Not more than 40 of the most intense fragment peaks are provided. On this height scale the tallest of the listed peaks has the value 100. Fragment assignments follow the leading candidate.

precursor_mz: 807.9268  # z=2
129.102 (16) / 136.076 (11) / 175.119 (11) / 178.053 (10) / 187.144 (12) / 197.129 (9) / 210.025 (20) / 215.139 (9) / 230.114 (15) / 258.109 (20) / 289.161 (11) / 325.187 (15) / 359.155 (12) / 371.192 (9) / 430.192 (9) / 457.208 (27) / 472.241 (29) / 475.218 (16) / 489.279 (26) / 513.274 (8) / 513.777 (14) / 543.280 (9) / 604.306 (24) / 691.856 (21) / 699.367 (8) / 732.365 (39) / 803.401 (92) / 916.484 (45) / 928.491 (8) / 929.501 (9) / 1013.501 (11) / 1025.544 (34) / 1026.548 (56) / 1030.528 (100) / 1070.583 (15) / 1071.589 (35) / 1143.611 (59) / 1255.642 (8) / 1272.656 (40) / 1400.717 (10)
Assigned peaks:
y1 175.119
a2 187.144
b2-H2O 197.129
b2 215.139
int(TQ) 230.114
int(QE) 258.109
y2 289.161
b3-H2O 325.187
int(TQE) 359.155
int(QEL) 371.192
int(DTVN) 430.192
b4 472.241
y4 489.279
y5 604.306
y12-H2O^2+ 691.856
b6 699.367
y6 732.365
y7 803.401
y8 916.484
y9-NH3 1013.501
y9 1030.528
y10 1143.611
y11 1272.656
y12 1400.717
Match: LTQELNLAQDTVNR
Assignment confidence: confident, 99%
Close rivals: none found
Modified residues: none
Calculated monoisotopic mass: 1613.8373 Da
Bond coverage: 11 of 13
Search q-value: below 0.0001
Source protein: Lamin-C (LamC, Q03427)
Species: Drosophila melanogaster
Neutral mass: 1613.839 Da
Residues the ladder does not order: L1-T2, T11-V12

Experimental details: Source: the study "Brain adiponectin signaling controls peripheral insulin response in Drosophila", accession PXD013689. The specimen is from Drosophila melanogaster. Co-immunoprecipitation mass spectrometry was used to find endogenous interactors of the Drosophila adiponectin receptor (AdipoR). Myc-tagged AdipoR was pulled down with anti-Myc beads from larvae that express it ubiquitously. Wild-type larvae and larvae expressing an unrelated Myc-tagged seven-pass membrane protein (Smo-myc) served as negative controls, and co-expression with human adiponectin served as a positive control, each in triplicate. Recorded for this sample: material: whole larvae lysate; extract: anti-Myc immunoprecipitation. Proteins were proteolysed with trypsin. What were the spectra measured on? Q Exactive.